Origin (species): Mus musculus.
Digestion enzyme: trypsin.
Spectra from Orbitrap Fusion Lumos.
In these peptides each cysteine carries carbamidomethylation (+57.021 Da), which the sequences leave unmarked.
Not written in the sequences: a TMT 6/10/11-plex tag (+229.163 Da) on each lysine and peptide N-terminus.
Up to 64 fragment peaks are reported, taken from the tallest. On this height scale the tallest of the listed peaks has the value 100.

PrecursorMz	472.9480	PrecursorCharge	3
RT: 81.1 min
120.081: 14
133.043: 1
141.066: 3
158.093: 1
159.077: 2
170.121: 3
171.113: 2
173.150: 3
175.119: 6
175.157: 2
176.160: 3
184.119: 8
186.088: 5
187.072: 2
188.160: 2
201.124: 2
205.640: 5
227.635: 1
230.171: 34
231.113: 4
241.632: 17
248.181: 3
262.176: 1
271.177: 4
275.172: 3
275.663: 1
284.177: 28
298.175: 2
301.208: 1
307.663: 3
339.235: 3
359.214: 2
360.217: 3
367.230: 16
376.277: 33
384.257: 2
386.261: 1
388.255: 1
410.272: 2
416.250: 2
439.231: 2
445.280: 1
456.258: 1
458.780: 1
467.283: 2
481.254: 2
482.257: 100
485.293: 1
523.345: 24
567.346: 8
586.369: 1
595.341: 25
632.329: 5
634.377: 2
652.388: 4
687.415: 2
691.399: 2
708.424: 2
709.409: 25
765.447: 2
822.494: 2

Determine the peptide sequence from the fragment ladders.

The uncharged mass of the precursor at m/z 472.9480 (3+) is 1415.822 Da.

Series: y; read from: C-terminus; start: water plus a proton (19.018):
y1 376.277: +357.259 = K(+229.16)
y2 523.345: +147.068 = F
y3 652.388: +129.043 = E
y4 709.409: +57.021 = G
y5 822.494: +113.085 = L/I
End of the y ladder to MH+: 594.34 = unidentified residues

b series, N-terminal end first, starting from the mass of a proton (1.007):
b1 367.230: +366.223 = H with the terminal +229.16
b2 482.257: +115.027 = D
b3 595.341: +113.084 = L/I
b4 708.424: +113.083 = L/I
b5 765.447: +57.023 = G
Last b ion to MH+ minus water: 633.37 = unidentified residues

Record: peptide HDIIGEFK, matched; mass 1415.818 Da, calculated. Telling L from I takes more than these masses.

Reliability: near certain
Ion assignments: immonium F = 120.081 | internal-GE-CO = 159.077 | internal-IG = 171.113 | b1^2 = 184.119 | internal-GE = 187.072 | whole tag = 230.171 | b2^2 = 241.632 | y2^2 = 262.176 | b3^2 = 298.175 | a1 = 339.235 | b1 = 367.230 | y1 = 376.277 | b2 = 482.257 | y2 = 523.345 | a3 = 567.346 | b3 = 595.341 | y3-H2O = 634.377 | y3 = 652.388 | y4-H2O = 691.399 | b4 = 708.424 | y4 = 709.409 | b5 = 765.447 | y5 = 822.494